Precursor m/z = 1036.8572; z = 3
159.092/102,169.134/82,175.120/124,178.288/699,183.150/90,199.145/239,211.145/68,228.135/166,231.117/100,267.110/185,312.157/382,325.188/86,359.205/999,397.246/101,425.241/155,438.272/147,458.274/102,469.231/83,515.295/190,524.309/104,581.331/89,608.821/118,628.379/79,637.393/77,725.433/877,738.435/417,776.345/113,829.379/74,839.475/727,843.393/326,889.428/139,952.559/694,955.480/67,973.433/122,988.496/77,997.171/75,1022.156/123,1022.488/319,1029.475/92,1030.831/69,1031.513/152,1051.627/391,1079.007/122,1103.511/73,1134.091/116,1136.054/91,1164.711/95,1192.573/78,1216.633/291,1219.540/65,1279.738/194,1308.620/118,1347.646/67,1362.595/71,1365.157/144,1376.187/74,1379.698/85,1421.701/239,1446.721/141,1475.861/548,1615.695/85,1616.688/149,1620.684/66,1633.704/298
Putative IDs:
- INPIE[Methyl]DM[Oxidation]PYDE[Methyl]NGTPVDIVLNPLGVPSR | 0.60
- INPIE[Methyl]DM[Oxidation]PYD[Methyl]ENGTPVDIVLNPLGVPSR | 0.25
Source protein: DNA-directed RNA polymerase subunit beta (rpoB, P0A8V4) | Location: 1079-1106 | Species: Escherichia coli | Observed mass: 3107.550 Da
Fragment annotation, assuming the first:
y1	175.120
internal-PI-CO	183.150
internal-PI	211.145
b2	228.135
internal-PVD	312.157
b3	325.188
y3	359.205
internal-PVDI	425.241
b4	438.272
y4	458.274
internal-PIE[Methyl]D	469.231
y5	515.295
internal-PVDIV	524.309
b5	581.331
y6	628.379
internal-PVDIVL	637.393
y7	725.433
y14++	738.435
y8	839.475
b7	843.393
y9	952.559
y10	1051.627
b9	1103.511
y11	1164.711
y12	1279.738
y14	1475.861
b14-H2O	1615.695
b14-NH3	1616.688
b14	1633.704

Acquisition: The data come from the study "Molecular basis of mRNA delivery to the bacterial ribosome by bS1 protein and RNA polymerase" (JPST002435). The sample was prepared from Escherichia coli. Recorded for this sample: fraction: peptide SEC fraction 6. Digestion protease: trypsin. These are HCD spectra acquired on Orbitrap Fusion Lumos.